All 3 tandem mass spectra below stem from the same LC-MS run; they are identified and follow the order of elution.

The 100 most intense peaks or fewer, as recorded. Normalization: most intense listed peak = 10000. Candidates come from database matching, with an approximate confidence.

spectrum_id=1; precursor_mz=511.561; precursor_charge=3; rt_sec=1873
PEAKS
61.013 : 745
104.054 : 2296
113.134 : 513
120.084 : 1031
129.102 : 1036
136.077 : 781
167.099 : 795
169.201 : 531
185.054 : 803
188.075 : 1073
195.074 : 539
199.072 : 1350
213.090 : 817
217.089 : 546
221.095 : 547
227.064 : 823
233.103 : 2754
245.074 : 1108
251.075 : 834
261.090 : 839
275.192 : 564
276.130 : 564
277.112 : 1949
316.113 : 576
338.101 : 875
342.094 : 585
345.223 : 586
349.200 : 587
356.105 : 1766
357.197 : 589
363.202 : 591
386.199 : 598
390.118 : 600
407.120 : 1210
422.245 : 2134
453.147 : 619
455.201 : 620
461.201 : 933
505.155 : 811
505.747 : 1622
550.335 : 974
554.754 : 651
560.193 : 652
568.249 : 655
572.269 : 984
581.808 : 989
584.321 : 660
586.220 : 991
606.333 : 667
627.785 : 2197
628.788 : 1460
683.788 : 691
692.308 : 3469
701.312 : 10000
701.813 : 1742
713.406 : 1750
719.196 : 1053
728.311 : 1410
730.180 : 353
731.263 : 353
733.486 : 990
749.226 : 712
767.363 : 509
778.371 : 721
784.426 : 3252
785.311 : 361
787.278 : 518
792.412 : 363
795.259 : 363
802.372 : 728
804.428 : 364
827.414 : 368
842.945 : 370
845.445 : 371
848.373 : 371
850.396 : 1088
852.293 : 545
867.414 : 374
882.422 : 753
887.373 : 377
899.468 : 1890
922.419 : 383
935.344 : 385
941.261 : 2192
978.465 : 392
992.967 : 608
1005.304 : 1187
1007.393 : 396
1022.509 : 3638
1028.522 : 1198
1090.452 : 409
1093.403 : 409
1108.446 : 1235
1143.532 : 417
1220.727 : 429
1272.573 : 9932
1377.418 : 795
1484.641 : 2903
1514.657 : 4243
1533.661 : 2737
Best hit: MEEDEDAYKKQF, very high
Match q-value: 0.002
Source protein: Large ribosomal subunit protein uL18 (RPL5, P46777)
Residues the ladder does not order: K10-F12
Peak assignments: 701.312 -> y_11^2, 1272.573 -> y_10, 692.308 -> y_11-H2O^2, 784.426 -> y_6, 104.054 -> immonium M, 627.785 -> y_10-H2O^2, 422.245 -> y_3, 899.468 -> y_7, 713.406 -> y_5, 701.813 -> y_11^2+i, 505.747 -> y_8-H2O^2, 1028.522 -> y_8, 572.269 -> y_9^2, 550.335 -> y_4, 261.090 -> b_2, 505.155 -> b_4, 136.077 -> immonium Y, 882.422 -> y_7-NH3, 749.226 -> b_6, 363.202 -> internal-AYK, 357.197 -> y_5^2, 316.113 -> internal-EDA, 1143.532 -> y_9, 1093.403 -> b_9-H2O

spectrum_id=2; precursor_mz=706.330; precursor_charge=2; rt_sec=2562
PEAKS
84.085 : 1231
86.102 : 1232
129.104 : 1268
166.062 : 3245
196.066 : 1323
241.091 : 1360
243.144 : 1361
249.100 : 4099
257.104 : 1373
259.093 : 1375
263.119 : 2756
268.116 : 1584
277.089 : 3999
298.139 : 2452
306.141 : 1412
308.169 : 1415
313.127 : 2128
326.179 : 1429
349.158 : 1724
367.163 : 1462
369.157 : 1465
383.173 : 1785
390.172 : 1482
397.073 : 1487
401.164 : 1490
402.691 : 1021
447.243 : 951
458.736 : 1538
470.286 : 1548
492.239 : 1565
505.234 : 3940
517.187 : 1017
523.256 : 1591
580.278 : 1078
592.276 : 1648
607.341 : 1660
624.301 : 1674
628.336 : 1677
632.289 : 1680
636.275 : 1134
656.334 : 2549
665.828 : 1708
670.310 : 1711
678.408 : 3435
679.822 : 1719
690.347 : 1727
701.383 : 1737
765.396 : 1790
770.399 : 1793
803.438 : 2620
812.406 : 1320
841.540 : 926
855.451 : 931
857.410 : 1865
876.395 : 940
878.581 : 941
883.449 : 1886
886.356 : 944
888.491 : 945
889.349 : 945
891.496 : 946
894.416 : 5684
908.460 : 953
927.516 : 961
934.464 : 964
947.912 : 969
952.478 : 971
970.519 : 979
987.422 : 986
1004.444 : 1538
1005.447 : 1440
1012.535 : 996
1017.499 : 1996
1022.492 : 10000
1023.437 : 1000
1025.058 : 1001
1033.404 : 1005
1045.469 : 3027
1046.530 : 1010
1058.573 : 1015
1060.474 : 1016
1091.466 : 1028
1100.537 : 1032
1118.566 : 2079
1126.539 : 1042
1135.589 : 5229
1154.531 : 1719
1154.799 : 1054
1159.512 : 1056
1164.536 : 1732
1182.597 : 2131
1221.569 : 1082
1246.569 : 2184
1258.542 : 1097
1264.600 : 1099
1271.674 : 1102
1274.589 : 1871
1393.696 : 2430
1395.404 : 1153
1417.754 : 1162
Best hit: M[Oxidation]EIQERIENSF, very high
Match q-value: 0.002
Source protein: N-alpha-acetyltransferase 25, NatB auxiliary subunit (NAA25, Q14CX7)
Residues the ladder does not order: R6-I7
Peak assignments: 1022.492 -> y_8, 894.416 -> y_7, 1135.589 -> y_9, 277.089 -> b_2, 1246.569 -> b_10, 1118.566 -> y_9-NH3, 765.396 -> y_6, 349.158 -> y_3-H2O, 624.301 -> y_10-NH3^2, 592.276 -> y_5-NH3, 523.256 -> b_8^2, 458.736 -> b_7^2, 390.172 -> b_3, 367.163 -> y_3, 1264.600 -> y_10, 580.278 -> b_9^2

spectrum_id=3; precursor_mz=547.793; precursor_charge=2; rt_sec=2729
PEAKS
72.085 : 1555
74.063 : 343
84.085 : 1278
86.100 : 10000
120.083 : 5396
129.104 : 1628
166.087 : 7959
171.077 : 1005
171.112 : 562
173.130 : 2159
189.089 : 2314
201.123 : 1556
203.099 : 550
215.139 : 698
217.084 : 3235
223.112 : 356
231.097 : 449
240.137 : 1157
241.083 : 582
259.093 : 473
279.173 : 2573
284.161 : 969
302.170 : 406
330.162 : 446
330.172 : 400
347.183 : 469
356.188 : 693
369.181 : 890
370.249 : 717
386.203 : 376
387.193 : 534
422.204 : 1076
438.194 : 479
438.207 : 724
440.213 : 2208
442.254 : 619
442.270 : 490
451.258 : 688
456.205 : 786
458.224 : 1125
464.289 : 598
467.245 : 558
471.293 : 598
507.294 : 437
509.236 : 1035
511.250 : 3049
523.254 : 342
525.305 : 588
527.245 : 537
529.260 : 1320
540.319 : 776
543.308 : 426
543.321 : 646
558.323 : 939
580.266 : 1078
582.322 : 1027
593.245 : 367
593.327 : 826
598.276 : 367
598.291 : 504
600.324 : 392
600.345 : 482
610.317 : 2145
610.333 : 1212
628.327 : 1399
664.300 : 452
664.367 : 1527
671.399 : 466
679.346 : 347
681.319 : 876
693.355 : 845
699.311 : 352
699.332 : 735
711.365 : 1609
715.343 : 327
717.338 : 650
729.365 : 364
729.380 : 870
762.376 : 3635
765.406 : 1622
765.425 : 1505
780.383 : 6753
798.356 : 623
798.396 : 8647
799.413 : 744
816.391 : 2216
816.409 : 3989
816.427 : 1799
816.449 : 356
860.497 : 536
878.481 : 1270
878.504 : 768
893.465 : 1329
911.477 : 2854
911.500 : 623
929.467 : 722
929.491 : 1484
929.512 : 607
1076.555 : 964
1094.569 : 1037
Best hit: EEKAAVTSLF, very high
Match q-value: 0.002
Source protein: Hemoglobin fetal subunit beta (P02081)
Residues the ladder does not order: none
Peak assignments: 798.396 -> b_8-H2O, 166.087 -> y_1, 120.083 -> immonium F, 816.409 -> b_8, 511.250 -> b_5-H2O, 911.477 -> b_9-H2O, 279.173 -> y_2, 440.213 -> b_4-H2O, 610.317 -> b_6-H2O, 711.365 -> b_7-H2O, 929.491 -> b_9, 628.327 -> b_6, 529.260 -> b_5, 458.224 -> b_4, 1094.569 -> precursor, 284.161 -> internal-TSL-H2O, 369.181 -> b_3-H2O, 729.380 -> b_7, 356.188 -> b_7-H2O^2, 241.083 -> b_2-H2O, 467.245 -> y_4, 387.193 -> b_3, 259.093 -> b_2, 231.097 -> a_2, 302.170 -> internal-TSL

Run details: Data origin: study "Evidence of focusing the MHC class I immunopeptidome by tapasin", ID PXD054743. The sample under study is from Homo sapiens. Sample conditions: strain: LCL 721.220; material: B-lymphoblast cell line; genotype: HLA-B*44:05 with tapasin; extract: MHC class I immunoaffinity purified peptides, acid eluted; fraction: 1. Digestion: none; peptides measured without protease treatment. Mass spectrometer: TripleTOF 5600.